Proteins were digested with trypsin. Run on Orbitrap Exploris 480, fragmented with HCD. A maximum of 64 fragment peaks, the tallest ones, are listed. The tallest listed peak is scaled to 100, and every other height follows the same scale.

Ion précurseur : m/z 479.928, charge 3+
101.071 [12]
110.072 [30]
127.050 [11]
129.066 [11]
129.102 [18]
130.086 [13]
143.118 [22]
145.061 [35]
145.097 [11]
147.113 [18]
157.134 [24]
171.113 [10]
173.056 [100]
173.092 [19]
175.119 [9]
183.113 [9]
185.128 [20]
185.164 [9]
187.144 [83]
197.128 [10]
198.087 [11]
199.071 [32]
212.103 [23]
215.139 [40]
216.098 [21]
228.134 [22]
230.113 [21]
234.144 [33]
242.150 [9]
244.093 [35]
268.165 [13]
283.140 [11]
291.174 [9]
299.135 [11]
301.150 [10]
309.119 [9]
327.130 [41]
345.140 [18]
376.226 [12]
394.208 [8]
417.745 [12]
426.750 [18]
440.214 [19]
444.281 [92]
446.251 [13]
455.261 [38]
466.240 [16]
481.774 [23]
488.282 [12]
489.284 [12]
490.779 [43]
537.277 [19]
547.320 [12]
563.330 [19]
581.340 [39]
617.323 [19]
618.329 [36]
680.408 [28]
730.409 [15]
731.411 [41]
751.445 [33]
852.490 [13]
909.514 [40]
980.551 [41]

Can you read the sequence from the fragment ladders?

Precursor m/z 479.928, charge 3+, neutral mass 1436.762 Da.

Here is the y series, read from the C-terminus and starting from water plus a proton (19.018):
y1 147.113: +128.095 = K
y2 234.144: +87.031 = S
y4 444.281: +210.137 = a gap that fits L/I + P (order open)
y5 581.340: +137.059 = H
y6 680.408: +99.068 = V
y7 751.445: +71.037 = A
y8 852.490: +101.045 = T
y9 909.514: +57.024 = G
y10 980.551: +71.037 = A
Step from the final y ion to the whole peptide (MH+): 457.22 = a stretch that the mass alone does not identify

b ions read from the N-terminal end; the starting point is a proton (1.007):
b2 173.056: +172.049 = a gap that fits D + G (order open)
b3 244.093: +71.037 = A
b4 345.140: +101.047 = T

b 345.140 plus y 980.551 differs from the neutral mass plus two protons by 113.09 = L/I

So far the sequence reads [gap 172.049]ATLAGTAVH[gap 210.137]SK, with masses in place of the unread parts. Any L could be I.

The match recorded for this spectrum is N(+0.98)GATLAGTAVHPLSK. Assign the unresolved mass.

The gap of 172.049 is N(+0.98)G, calculated 172.048.
The gap of 210.137 is PL, calculated 210.137.
Its calculated mass is 1436.762 Da, and the precursor gives 1436.762.

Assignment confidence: near certain, 98%
Marked peaks: internal GA-CO 101.071; imm H 110.072; internal GA 129.066; y_1-H2O 129.102; y_1-NH3 130.086; internal AV-CO 143.118; a_2 145.061; internal AT-CO 145.097; y_1 147.113; internal LA-CO 157.134; internal AV 171.113; b_2 173.056; internal AT 173.092; internal LA 185.128; internal TL-CO 187.144; internal TL-H2O 197.128; internal GAT-H2O 212.103; internal TL 215.139; a_3 216.098; internal GAT 230.113; y_2 234.144; internal LAG 242.150; b_3 244.093; y_5 2+ 291.174; internal AGTA 301.150; b_4-H2O 327.130; b_4 345.140; y_7 2+ 376.226; y_8-H2O 2+ 417.745; y_8 2+ 426.750; b_5-H2O 440.214; y_4 444.281; y_9-H2O 2+ 446.251; y_9 2+ 455.261; y_10-H2O 2+ 481.774; y_10 2+ 490.779; b_12-H2O 2+ 537.277; y_11 2+ 547.320; y_5-H2O 563.330; y_5 581.340; y_6 680.408; y_7 751.445; y_8 852.490; y_9 909.514; y_10 980.551